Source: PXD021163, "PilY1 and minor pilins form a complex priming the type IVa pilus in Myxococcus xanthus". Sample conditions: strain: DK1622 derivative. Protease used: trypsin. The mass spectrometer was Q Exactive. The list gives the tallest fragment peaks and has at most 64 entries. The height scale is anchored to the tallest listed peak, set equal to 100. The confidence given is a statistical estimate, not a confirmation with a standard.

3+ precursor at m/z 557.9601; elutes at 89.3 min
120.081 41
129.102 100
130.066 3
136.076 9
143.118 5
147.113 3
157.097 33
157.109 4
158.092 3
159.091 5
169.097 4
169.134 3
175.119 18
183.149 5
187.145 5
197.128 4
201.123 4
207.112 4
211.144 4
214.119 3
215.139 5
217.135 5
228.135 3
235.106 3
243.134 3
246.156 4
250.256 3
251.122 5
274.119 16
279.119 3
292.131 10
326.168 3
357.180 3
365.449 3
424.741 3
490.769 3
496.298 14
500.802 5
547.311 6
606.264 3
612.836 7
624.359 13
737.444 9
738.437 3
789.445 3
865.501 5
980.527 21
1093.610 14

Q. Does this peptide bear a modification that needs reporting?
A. No modifications to list.

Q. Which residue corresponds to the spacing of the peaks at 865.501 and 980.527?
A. The gap is 115.026, which matches aspartate (D), residue mass 115.027.

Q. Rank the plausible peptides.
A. GVGSFMLDQLQHLAR [firm]

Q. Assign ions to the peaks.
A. 175.119: y1 | 246.156: y2 | 496.298: y4 | 624.359: y5 | 737.444: y6 | 865.501: y7 | 980.527: y8 | 490.769: y8++ | 1093.610: y9 | 547.311: y9++ | 612.836: y10++ | 157.097: b2 | 214.119: b3 | 157.109: y1-H2O | 158.092: y1-NH3 | 424.741: y7-NH3++ | 129.102: a2 | 207.112: int SF-CO | 235.106: int SF | 251.122: int FM-CO | 274.119: int GSF-H2O | 279.119: int FM | 292.131: int GSF | 357.180: int LDQ | 120.081: Imm-F

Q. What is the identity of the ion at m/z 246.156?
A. m/z 246.156 is y2: the last 2 residues (AR), charge 1+.

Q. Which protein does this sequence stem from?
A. Acetyltransferase, GNAT family (MXAN_6182, Q1CZ60), residues 120 to 134.